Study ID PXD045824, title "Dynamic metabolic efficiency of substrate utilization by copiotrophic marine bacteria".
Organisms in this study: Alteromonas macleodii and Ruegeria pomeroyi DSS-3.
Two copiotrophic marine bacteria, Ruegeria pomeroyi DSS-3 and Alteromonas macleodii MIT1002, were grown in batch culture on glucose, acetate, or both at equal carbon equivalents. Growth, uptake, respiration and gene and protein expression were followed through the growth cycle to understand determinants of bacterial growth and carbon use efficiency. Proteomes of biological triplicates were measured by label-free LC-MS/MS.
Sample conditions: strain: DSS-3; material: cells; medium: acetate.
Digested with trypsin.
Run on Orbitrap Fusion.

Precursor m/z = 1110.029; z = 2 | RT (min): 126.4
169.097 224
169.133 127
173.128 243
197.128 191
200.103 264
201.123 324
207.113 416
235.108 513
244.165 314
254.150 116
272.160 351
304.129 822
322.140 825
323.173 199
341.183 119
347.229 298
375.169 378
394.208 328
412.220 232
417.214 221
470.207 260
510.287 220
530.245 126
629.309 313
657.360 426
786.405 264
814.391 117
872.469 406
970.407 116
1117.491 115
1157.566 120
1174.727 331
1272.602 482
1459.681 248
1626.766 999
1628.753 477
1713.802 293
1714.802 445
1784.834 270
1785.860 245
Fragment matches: 347.23 = y3 +SIK, 510.29 = y4 +Y, 657.36 = y5 +F, 786.41 = y6 +E, 1157.57 = y9 +EEL, 1272.60 = y10 +D, 1626.77 = y13 +PAW, 1713.80 = y14 +S, 1784.83 = y15 +A, 235.11 = b2 +AY, 322.14 = b3 +S, 304.13 = b3-H2O, 417.21 = b4-H2O, 207.11 = a2, 169.10 = internal-PA, 173.13 = internal-SI-CO, 201.12 = internal-SI, 254.15 = internal-SIA-H2O, 272.16 = internal-SIA, 470.21 = internal-PAWD, 1714.80 = y14 isotope
Suggested sequence: AYSIASPAWDEELEFYSIK
P(correct): 99%
Alternative assignments: nothing close
Mods: none; Formula: C104H147N21O33; Calculated monoisotopic mass: 2218.0470 Da; Share of listed intensity explained: 64%; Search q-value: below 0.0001; Protein's organism: Ruegeria pomeroyi